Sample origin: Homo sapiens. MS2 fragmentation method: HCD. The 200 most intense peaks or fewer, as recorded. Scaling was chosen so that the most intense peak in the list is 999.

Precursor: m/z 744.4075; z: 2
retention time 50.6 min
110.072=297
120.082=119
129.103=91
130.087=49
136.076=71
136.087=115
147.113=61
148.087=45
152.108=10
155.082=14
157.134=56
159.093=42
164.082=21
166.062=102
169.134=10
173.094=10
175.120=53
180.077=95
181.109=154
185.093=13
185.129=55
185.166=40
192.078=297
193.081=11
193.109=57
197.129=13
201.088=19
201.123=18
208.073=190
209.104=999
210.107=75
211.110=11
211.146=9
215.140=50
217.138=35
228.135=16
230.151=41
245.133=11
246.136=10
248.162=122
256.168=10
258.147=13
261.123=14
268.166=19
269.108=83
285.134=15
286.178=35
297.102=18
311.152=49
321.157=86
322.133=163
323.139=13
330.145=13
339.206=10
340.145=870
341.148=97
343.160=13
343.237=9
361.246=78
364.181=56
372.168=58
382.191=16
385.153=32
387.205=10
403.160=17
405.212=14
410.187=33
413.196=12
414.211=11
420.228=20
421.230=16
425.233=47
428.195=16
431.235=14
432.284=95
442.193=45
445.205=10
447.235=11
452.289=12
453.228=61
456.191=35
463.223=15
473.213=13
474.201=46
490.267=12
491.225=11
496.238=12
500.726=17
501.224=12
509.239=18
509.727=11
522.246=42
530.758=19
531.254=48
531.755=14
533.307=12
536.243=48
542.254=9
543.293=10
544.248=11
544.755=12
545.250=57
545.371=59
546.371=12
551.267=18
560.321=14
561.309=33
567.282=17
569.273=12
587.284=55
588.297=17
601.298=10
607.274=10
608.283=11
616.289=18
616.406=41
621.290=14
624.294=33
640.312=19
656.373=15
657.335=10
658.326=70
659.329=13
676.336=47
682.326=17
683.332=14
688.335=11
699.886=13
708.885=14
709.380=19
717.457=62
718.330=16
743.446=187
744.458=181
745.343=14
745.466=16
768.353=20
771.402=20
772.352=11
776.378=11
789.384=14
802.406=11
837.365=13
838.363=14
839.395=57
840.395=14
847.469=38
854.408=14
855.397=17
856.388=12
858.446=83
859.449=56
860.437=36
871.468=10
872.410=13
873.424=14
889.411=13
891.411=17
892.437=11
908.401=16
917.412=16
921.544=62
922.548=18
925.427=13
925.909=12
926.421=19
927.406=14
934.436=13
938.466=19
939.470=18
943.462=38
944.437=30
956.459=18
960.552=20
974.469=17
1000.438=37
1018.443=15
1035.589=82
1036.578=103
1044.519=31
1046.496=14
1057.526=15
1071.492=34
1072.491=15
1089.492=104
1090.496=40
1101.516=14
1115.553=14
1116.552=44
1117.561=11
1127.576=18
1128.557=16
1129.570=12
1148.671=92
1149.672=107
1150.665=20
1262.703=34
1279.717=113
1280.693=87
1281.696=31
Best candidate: AHMINGFTALALTK, 0.99
Formula: C67H110N18O18S
Theoretical neutral mass: 1486.7966 Da
Precursor mass error: +2.6 ppm
Intensity explained: 51%
Taxon: Homo sapiens
Observed mass: 1486.800 Da
Residues whose order the peaks leave open: none
Peak labels: 209.104 b2; 340.145 b3; 110.072 H immonium; 322.133 b3-H2O; 181.109 a2; 248.162 y2; 120.082 F immonium; 1279.717 y12; 1149.672 y11 13C; 341.148 b3 13C; 432.284 y4; 1148.671 y11; 129.103 y1-H2O; 269.108 internal HM; 1035.589 y10; 361.246 y3; 210.107 b2 13C; 921.544 y9; 717.457 y7; 147.113 y1; 453.228 b4; 545.371 y5; 157.134 internal AL-CO; 185.129 internal AL; 215.140 internal LT; 130.087 y1-NH3; 425.233 a4; 616.406 y6; 230.151 y2-H2O; 286.178 internal TAL; 217.138 internal MI-CO; 624.294 b6; 1150.665 y11 13C2; 926.421 b9-NH3; 268.166 internal TAL-H2O; 709.380 y13(2+) 13C; 1127.576 b11; 922.548 y9 13C; 428.195 b8-NH3(2+); 382.191 internal HMI; 228.135 internal IN; 463.223 b9-H2O(2+); 155.082 internal TA-H2O; 708.885 y13(2+); 854.408 b8-H2O; 872.410 b8; 323.139 b3-H2O 13C; 197.129 internal LT-H2O; 699.886 y13-H2O(2+); 496.238 internal HMIN; 546.371 y5 13C; 245.133 internal MI; 211.110 b2 13C2; 256.168 internal ALA; 607.274 b6-NH3; 173.094 internal TA; 343.237 y3-H2O